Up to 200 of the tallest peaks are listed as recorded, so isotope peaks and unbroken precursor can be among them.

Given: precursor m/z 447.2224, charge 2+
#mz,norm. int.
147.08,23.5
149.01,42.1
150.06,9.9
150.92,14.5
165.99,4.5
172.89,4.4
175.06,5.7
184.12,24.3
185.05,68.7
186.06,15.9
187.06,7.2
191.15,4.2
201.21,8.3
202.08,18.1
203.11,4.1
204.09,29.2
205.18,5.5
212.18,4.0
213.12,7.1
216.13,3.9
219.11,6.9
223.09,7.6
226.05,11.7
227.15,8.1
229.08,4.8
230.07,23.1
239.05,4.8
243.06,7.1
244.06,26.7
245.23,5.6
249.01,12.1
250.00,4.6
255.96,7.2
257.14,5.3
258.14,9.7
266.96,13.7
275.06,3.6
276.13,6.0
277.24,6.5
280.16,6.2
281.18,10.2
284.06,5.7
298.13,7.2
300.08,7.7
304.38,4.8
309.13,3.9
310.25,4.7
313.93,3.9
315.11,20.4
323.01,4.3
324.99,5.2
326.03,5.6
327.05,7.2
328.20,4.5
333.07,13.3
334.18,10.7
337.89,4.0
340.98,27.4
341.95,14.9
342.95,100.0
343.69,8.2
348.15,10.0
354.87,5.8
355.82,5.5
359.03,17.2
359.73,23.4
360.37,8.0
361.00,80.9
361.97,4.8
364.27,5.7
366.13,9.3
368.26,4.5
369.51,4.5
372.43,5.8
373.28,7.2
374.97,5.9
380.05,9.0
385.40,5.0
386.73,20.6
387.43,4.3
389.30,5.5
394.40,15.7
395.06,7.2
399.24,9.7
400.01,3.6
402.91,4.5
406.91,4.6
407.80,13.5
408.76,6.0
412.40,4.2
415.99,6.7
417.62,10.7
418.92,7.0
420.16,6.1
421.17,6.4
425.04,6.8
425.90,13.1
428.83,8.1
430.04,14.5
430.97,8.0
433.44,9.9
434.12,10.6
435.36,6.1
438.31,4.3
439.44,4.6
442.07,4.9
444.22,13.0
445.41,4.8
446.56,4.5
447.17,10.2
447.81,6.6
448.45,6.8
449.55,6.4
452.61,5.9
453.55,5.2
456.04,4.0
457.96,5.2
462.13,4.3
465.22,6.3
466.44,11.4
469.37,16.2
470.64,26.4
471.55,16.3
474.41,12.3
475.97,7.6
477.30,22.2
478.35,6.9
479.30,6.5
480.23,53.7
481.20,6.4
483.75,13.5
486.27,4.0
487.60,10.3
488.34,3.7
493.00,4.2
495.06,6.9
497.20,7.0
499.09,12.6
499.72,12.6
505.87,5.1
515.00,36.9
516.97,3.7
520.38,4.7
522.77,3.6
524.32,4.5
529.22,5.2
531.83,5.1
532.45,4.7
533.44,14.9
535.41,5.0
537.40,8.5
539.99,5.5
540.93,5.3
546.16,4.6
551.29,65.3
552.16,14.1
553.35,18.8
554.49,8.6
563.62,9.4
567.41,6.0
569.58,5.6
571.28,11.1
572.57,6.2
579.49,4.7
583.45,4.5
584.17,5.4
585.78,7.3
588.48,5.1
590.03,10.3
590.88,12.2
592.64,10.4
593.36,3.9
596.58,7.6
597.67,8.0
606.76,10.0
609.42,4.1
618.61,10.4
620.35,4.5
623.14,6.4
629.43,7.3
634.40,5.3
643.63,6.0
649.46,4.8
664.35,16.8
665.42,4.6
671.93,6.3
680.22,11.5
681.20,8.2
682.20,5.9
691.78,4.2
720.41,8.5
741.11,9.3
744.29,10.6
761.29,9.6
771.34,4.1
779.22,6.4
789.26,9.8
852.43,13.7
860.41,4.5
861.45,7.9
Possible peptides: {"NDLAFEGK": "99%"}
Modified residues: none
Elemental formula: C39H60N10O14
Mass error: +1.3 ppm
Matched intensity: 19%
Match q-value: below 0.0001
Species: Filifactor alocis
Precursor neutral mass: 892.430 Da
Fragment matches: y1 147.08 | y2 204.09 | y3 333.07 | y4 480.23 | y5 551.29 | y6 664.35 | b2 230.07 | b3 342.95 | a2 202.08 | a3 or y3-H2O 315.11 | y4+i 481.20 | y5+i 552.16 | y6+i 665.42

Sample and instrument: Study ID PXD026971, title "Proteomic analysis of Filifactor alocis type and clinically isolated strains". Sample species: Filifactor alocis. Sample details: material: cells; medium: fastidious anaerobe agar; time: 3 days; extract: tryptic digest (PreOmics iST). Peptides were generated by digestion with trypsin. Instrument: Orbitrap Fusion, HCD. Expect fragment mass errors of up to 0.5 m/z.